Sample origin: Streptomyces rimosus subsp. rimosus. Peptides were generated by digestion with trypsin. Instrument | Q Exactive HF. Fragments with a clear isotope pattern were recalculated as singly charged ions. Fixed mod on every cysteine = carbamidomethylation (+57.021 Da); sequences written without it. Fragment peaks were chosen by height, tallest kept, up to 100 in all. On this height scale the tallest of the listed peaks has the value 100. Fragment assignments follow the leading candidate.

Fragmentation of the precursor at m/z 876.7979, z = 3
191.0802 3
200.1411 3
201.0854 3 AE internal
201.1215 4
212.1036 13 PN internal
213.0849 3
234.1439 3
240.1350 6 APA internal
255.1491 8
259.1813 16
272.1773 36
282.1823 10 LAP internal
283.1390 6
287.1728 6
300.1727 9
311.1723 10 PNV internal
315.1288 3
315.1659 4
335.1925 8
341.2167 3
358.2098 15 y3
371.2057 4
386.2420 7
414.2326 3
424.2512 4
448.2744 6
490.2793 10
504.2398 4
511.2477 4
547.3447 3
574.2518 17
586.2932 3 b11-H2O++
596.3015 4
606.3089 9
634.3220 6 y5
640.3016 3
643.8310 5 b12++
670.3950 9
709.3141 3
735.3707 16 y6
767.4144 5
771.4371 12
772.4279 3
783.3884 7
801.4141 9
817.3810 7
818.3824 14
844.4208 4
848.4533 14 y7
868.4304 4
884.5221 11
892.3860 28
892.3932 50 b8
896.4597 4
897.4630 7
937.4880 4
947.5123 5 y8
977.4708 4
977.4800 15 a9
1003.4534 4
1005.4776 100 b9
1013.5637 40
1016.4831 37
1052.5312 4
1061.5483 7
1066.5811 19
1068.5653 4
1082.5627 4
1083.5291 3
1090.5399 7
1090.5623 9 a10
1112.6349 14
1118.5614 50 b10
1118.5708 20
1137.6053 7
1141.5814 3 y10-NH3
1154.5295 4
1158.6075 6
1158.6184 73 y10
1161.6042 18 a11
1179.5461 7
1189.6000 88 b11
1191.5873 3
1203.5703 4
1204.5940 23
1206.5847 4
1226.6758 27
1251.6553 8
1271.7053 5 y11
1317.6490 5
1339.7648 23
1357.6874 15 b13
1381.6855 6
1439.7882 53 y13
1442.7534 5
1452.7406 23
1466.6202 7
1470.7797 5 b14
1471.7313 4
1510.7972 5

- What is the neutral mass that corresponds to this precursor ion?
  First m/z − 1.00728, then × 3: 2627.372 Da.

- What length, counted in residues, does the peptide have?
  Peptide length = 24 residues.

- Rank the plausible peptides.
  1. HDGREPAEILAPALPNVLTFEPNK	confident

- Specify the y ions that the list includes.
  y3, y5, y6, y7, y8, y10, y11 and y13.

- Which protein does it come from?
  Ferritin-like domain-containing protein (SRIMR7_27815, A0ABY3Z868), residues 302 to 325.

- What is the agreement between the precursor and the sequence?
  The computed m/z is 876.7975; the error is therefore +0.4 ppm.